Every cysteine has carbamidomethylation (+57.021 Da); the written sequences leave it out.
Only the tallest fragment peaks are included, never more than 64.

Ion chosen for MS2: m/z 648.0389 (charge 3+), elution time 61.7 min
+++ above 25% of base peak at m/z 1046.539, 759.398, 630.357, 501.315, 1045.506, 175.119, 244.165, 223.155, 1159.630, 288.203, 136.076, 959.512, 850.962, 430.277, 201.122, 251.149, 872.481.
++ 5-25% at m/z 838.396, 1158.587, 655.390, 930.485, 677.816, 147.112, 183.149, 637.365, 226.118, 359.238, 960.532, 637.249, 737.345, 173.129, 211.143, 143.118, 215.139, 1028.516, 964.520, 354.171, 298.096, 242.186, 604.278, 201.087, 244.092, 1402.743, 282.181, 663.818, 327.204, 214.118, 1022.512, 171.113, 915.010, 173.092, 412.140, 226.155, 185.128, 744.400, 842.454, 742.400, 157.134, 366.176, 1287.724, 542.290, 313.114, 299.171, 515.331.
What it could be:
- IKGLQDKLSSLEEAAALR | almost certain
Modifications: none
Chemical formula: C84H148N24O28
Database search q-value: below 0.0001
Precursor neutral mass: 1941.095 Da
Order not shown by the fragments: G3-Q5
Fragment ions:
m/z 1046.539: y10
m/z 759.398: y7
m/z 630.357: y6
m/z 501.315: y5
m/z 175.119: y1
m/z 1159.630: y11
m/z 288.203: y2
m/z 959.512: y9
m/z 850.962: y16 2+
m/z 430.277: y4
m/z 201.122: internal-LS
m/z 872.481: y8
m/z 637.365: b6-H2O
m/z 359.238: y3
m/z 173.129: internal-LS-CO
m/z 143.118: internal-GL-CO
m/z 242.186: b2
m/z 201.087: internal-EA
m/z 244.092: internal-QD
m/z 1402.743: y13
m/z 282.181: b3-NH3
m/z 327.204: internal-AAAL
m/z 214.118: internal-AAA
m/z 171.113: internal-GL
m/z 915.010: y17 2+
m/z 173.092: internal-EA-CO
m/z 185.128: internal-AL
m/z 842.454: y16-NH3 2+
m/z 157.134: internal-AL-CO
m/z 1287.724: y12
m/z 299.171: internal-GLQ

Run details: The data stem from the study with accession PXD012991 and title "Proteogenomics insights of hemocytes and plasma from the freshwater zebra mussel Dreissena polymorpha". The analysed material came from Dreissena polymorpha. Digestion enzyme: trypsin. Mass spectrometer: Q Exactive.